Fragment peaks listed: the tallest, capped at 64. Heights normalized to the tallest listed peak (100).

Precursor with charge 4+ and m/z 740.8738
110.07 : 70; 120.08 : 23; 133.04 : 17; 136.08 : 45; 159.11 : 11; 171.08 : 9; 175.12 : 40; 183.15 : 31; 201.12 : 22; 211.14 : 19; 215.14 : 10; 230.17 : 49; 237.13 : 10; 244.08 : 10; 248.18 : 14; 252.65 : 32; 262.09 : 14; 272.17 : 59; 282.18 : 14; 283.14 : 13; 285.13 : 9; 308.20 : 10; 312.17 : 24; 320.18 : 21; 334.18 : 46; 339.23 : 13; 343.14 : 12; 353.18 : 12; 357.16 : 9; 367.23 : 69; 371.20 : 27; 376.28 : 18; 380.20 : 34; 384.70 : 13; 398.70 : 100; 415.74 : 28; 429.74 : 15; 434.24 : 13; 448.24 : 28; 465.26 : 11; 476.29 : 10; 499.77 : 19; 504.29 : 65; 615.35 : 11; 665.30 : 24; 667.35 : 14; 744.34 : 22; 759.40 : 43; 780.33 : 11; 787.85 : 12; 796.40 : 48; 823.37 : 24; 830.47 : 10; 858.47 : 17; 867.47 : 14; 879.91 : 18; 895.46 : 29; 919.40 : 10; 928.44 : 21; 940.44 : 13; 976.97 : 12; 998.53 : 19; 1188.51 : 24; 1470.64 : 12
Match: [TMT6plex]-HHYEVIPPLASPGQPGDRN[Deamidated]C[Carbamidomethyl]TTQR
Reliability: highly likely, 90%
Alternative assignments: [TMT6plex]-HHYEVIPPLASPGQPGDRNC[Carbamidomethyl]TTQ[Deamidated]R (less likely, 10%)
Molecular formula: C124[13C]4H199N38[15N]O40S; Intensity explained: 65%; Backbone bonds with an ion: 14 of 23; Precursor neutral mass: 2959.466 Da
Fragment assignments under the best match: {"110.07": "imm H", "133.04": "imm C(cam)", "136.08": "imm Y", "175.12": "y1+", "183.15": "internal IP-CO", "211.14": "internal IP", "230.17": "whole tag", "244.08": "internal C[Carbamidomethyl]T-H2O", "252.65": "b2++", "262.09": "internal C[Carbamidomethyl]T", "282.18": "internal PLA", "283.14": "internal PGQ", "308.20": "internal IPP", "334.18": "b3++", "339.23": "a1+", "367.23": "b1+", "398.70": "b4++", "448.24": "b5++", "476.29": "a2+", "504.29": "b2+", "665.30": "y5+", "667.35": "b3+", "744.34": "y13++", "780.33": "y6+", "787.85": "y14++", "796.40": "b4+", "823.37": "y15++", "867.47": "a5+", "879.91": "y16++", "895.46": "b5+", "919.40": "y7-NH3+", "928.44": "y17++", "976.97": "y18++", "1188.51": "y10-NH3+", "1470.64": "y13-NH3+"}

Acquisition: Species of origin: Mus musculus. Sample details: strain: C57BL/6J; material: pancreatic islets.